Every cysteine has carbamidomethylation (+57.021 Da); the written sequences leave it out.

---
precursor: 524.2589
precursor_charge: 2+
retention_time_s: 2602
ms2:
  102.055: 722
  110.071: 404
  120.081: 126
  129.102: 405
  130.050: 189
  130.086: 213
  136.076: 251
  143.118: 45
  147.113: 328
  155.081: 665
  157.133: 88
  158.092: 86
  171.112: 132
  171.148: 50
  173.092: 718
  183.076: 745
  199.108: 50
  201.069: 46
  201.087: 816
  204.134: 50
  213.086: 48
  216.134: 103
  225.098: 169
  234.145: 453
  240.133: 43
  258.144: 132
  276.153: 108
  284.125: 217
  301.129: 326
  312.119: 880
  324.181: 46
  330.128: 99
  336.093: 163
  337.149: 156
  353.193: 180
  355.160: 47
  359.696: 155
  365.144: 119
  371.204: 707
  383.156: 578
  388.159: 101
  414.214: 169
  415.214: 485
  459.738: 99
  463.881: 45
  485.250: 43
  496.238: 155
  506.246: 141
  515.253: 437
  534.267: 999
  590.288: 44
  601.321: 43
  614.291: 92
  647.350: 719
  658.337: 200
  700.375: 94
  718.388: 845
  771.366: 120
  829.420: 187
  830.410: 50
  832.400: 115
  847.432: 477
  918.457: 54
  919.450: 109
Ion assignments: 147.11 is y1+ +K; 234.15 is y2+ +S; 371.20 is y3+ +H; 534.27 is y4+ +Y; 647.35 is y5+ +L; 324.18 is y5++; 718.39 is y6+ +A; 359.70 is y6++; 847.43 is y7+ +E; 459.74 is y8++ +A; 201.09 is b2+ +EA; 330.13 is b3+ +E; 129.10 is y1-H2O+; 130.09 is y1-NH3+; 216.13 is y2-H2O+; 353.19 is y3-H2O+; 700.38 is y6-H2O+; 829.42 is y7-H2O+; 830.41 is y7-NH3+; 415.21 is y7-H2O++; 183.08 is b2-H2O+; 312.12 is b3-H2O+; 383.16 is b4-H2O+; 496.24 is b5-H2O+; 102.06 is a1+; 173.09 is a2+; 515.25 is p-H2O++; 225.10 is int. HS; 301.13 is int. YH; 388.16 is int. YHS; 414.21 is int. LYH; 485.25 is int. ALYH; 110.07 is imm(H); 136.08 is imm(Y)
Shortlist:
#1 EAEALYHSK - 99%
Modified residues: none
Molecular formula: C46H70N12O16
Matched intensity: 79%
Organism: Homo sapiens
Measured neutral mass: 1046.503 Da
Order not shown by the fragments: none

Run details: The sample was taken from Homo sapiens. Conditions of this sample: material: colorectal tissue, microdissected cells (FFPE); clinical group: cancer. Fragmented using HCD.